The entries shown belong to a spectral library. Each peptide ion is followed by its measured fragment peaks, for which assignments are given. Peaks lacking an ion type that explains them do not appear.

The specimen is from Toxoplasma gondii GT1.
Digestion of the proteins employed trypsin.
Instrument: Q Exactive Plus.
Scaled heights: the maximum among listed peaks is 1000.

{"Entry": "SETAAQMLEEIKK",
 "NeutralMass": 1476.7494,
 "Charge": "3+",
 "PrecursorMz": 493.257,
 "MZ": [102.055, 104.053, 129.102, 130.086, 147.112, 189.087, 217.082, 244.128, 271.140, 275.208, 318.130, 372.179, 388.292, 442.193, 499.322, 500.776, 501.275, 503.220, 517.334, 545.305, 570.250, 631.342, 646.377, 701.288, 759.461, 890.499, 1001.525, 1018.552, 1089.598],
 "intensity": [114, 149, 570, 186, 210, 1000, 591, 99, 72, 226, 70, 162, 147, 71, 72, 112, 148, 83, 146, 141, 91, 81, 299, 76, 268, 369, 81, 101, 119],
 "assignment": ["imm. E", "imm. M", "y1-H2O", "y1-NH3", "y1", "a2", "b2", "internal-TAA", "internal-AAQ", "y2", "b3", "internal-LEE", "y3", "b5-H2O", "y4-H2O", "y8-H2O++", "y8-NH3++", "internal-MLEE", "y4", "y9++", "b6-H2O", "y11++", "y5", "b7-H2O", "y6", "y7", "y8-NH3", "y8", "y9"]}
Estimated probability: 0.99

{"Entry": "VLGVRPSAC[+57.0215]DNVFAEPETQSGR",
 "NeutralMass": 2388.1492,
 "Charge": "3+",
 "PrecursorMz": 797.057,
 "MZ": [175.119, 185.164, 191.116, 201.085, 213.159, 219.112, 270.179, 319.172, 348.155, 378.688, 387.689, 426.282, 447.227, 525.350, 528.268, 548.275, 576.776, 585.288, 634.823, 677.322, 699.844, 757.354, 774.372, 780.474, 885.402, 903.412, 957.412, 974.450, 1055.524, 1088.991, 1121.517, 1169.566, 1240.639, 1268.636, 1486.736, 1487.745, 1615.784, 1616.781],
 "intensity": [25, 164, 49, 22, 100, 108, 24, 46, 61, 22, 208, 20, 22, 54, 24, 143, 22, 201, 240, 63, 21, 21, 1000, 49, 48, 228, 125, 391, 99, 23, 427, 240, 109, 132, 23, 23, 42, 59],
 "assignment": ["y1", "a2", "internal-FA-CO", "internal-AE", "b2", "internal-FA", "b3", "y3", "internal-FAE", "y7-H2O++", "y7++", "internal-LGVR", "y4", "b5", "b10++", "y5", "b11-NH3++", "b11++", "b12++", "y6", "b13-NH3++", "y7-NH3", "y7", "b8", "y8-H2O", "y8", "y9-NH3", "y9", "b10", "y20++", "y10", "b11", "a12", "b12", "b14", "b14 isotope", "b15", "b15 isotope"]}
Estimated probability: 0.99

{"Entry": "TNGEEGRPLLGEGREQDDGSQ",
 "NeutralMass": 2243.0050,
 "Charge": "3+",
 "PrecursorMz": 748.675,
 "MZ": [172.071, 198.086, 199.071, 216.097, 217.081, 234.108, 255.109, 273.119, 385.135, 529.235, 727.307, 742.671, 744.331, 848.406, 848.908, 857.405, 862.413, 912.929, 913.424, 919.938, 920.434, 921.929, 937.440, 968.933, 977.451, 986.453, 991.414, 997.449, 1005.953, 1014.963, 1040.479, 1040.965, 1049.471, 1177.464],
 "intensity": [84, 51, 223, 436, 114, 230, 55, 231, 46, 52, 41, 48, 44, 88, 145, 264, 78, 51, 94, 160, 216, 320, 47, 170, 280, 127, 127, 268, 434, 1000, 245, 450, 329, 147],
 "assignment": ["internal-NG", "b2-H2O", "b2-NH3", "b2", "y2-NH3", "y2", "b3-H2O", "b3", "b4-NH3", "internal-REQD", "b7-NH3", "precursor-H2O+++", "b7", "y16-H2O++", "y16-NH3++", "y16++", "b16++", "y17-H2O++", "y17-NH3++", "b17++", "b17++ isotope", "y17++", "b9-NH3", "b18-NH3++", "b18++", "y18++", "y9", "b19-NH3++", "b19++", "y19++", "b20-H2O++", "b20-NH3++", "b20++", "y11"]}
Estimated probability: 0.99